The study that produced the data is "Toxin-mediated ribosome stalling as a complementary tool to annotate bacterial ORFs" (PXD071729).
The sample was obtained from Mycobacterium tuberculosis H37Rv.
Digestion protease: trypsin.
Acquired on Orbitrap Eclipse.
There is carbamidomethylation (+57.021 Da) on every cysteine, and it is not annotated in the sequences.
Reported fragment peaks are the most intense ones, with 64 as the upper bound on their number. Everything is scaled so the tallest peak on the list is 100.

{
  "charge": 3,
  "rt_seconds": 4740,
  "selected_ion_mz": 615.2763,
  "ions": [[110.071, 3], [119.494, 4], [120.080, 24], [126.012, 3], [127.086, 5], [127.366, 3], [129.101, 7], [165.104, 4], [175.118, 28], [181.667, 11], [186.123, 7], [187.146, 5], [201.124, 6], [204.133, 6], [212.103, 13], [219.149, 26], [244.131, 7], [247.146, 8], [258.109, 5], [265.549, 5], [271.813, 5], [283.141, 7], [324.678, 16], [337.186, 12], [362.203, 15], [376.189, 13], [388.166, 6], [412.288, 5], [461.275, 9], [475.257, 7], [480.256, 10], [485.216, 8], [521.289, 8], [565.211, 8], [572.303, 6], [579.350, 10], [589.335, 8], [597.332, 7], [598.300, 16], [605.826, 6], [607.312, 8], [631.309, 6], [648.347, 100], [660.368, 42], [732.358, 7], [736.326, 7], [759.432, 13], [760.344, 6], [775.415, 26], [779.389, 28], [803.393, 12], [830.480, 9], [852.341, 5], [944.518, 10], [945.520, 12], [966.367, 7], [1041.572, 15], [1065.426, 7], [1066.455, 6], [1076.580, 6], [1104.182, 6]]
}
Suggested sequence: FCGAEGTENVMPASAFR
Conf.: very likely, 90%
Mass error: +2.3 ppm | Explained intensity: 35% | Bond coverage: 6 of 16 | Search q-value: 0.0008 | Protein: Thiol peroxidase (tpx, P9WG35) | Protein positions: 92-108 | Protein's organism: Mycobacterium tuberculosis | Precursor neutral mass: 1842.807 Da
Peak labels:
y1: 175.118
y4: 480.256
y6: 648.347
y6^2+: 324.678
y7: 779.389
b5: 565.211
b9: 966.367
b10: 1065.426
y6-17: 631.309
y15-17^2+: 760.344
internal-GAE: 258.109
F immonium: 120.080
Probable second peptide in the scan: FVEVAADAPNAVAQVSAGK/3 at m/z 615.32, with y2 204.133, b2 247.146, y4 362.203, b3 376.189, y5 461.275, b4 475.257, y6 589.335, y7 660.368, b7 732.358, y8 759.432, b8 803.393, y9 830.480, y10 944.518, y11 1041.572